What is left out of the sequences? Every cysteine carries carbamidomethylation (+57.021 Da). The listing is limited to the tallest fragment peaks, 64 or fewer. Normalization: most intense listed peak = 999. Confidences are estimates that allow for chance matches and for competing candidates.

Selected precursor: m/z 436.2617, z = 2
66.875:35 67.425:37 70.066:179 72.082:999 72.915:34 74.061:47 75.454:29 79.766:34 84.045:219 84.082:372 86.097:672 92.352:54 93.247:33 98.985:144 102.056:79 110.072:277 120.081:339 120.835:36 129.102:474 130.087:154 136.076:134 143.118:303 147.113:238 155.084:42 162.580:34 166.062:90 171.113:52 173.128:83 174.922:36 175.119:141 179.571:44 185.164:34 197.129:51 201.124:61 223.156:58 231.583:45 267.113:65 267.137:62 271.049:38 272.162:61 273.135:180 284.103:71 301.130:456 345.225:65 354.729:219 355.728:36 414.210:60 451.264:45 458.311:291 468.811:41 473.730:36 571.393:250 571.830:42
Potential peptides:
- YHILGLR (0.98)
Molecular formula: C41H66N12O9
Backbone bonds with an ion: 5 of 6
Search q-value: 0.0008
Measured neutral mass: 870.509 Da
Assignments:
86.097  imm L/I
301.130  b(2)
458.311  y(4)
110.072  imm H
571.393  y(5)
354.729  y(6)(2+)
273.135  a(2)
175.119  y(1)
136.076  imm Y
345.225  y(3)
414.210  b(3)

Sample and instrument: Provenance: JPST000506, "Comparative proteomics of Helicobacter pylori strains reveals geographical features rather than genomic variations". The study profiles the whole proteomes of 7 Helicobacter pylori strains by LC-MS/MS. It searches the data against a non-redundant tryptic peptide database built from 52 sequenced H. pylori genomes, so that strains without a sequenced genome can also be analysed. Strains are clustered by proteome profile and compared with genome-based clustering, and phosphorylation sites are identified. Experimental condition: organism: Helicobacter pylori. The proteins were cleaved with trypsin.